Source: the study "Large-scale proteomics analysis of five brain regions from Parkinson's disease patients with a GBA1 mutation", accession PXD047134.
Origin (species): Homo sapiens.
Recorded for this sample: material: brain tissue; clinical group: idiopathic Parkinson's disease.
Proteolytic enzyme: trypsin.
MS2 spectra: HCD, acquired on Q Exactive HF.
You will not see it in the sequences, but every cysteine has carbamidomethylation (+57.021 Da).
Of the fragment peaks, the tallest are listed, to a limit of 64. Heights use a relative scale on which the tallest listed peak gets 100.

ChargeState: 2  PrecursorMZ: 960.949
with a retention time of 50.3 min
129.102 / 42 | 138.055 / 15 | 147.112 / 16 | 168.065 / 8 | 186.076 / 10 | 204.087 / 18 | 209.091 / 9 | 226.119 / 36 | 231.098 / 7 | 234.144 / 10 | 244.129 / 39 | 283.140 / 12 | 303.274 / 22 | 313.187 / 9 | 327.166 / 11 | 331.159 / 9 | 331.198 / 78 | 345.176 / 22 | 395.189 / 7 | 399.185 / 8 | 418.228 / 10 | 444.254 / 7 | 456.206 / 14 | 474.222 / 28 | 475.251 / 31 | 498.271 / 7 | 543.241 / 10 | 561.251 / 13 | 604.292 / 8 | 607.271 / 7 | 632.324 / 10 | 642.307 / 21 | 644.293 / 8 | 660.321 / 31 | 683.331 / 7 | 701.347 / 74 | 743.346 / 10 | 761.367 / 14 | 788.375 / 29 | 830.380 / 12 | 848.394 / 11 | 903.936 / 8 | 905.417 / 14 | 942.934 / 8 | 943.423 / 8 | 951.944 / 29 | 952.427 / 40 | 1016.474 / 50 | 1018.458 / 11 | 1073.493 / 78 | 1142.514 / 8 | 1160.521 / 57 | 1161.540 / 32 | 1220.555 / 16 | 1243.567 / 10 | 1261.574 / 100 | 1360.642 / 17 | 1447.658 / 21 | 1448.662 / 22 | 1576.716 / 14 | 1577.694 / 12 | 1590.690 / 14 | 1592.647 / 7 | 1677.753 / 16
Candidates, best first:
- DKTESVTSGPMSPEGSPSK, 99%
Elemental formula: C78H129N21O33S; Calculated mass: 1919.8782 Da; Share of listed intensity explained: 83%; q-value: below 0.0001; From protein: Beta-adducin (ADD2, P35612); Position in protein: 682-700; Neutral mass: 1919.883 Da; Stretches of unproven order: D1-K2, P10-M11
Peaks accounted for: y(1) = 147.112; y(2) = 234.144; y(3) = 331.198; y(4) = 418.228; y(5) = 475.251; y(6) = 604.292; y(7) = 701.347; y(8) = 788.375; y(10) = 1016.474; y(11) = 1073.493; y(12) = 1160.521; y(13) = 1261.574; y(14) = 1360.642; y(15) = 1447.658; y(16) = 1576.716; y(17) = 1677.753; b(2) = 244.129; b(3) = 345.176; b(4) = 474.222; b(5) = 561.251; b(6) = 660.321; b(7) = 761.367; b(8) = 848.394; b(9) = 905.417; b(12) = 1220.555; b(16) = 1590.690; y(1)-H2O = 129.102; y(3)-H2O = 313.187; y(7)-H2O = 683.331; y(12)-H2O = 1142.514; y(13)-H2O = 1243.567; b(2)-H2O = 226.119; b(3)-H2O = 327.166; b(4)-H2O = 456.206; b(5)-H2O = 543.241; b(6)-H2O = 642.307; b(7)-H2O = 743.346; b(8)-H2O = 830.380; a(6) = 632.324; parent-H2O 2+ = 951.944; parent-NH3 2+ = 952.427; internal-TE = 231.098; y(15) M+1 = 1448.662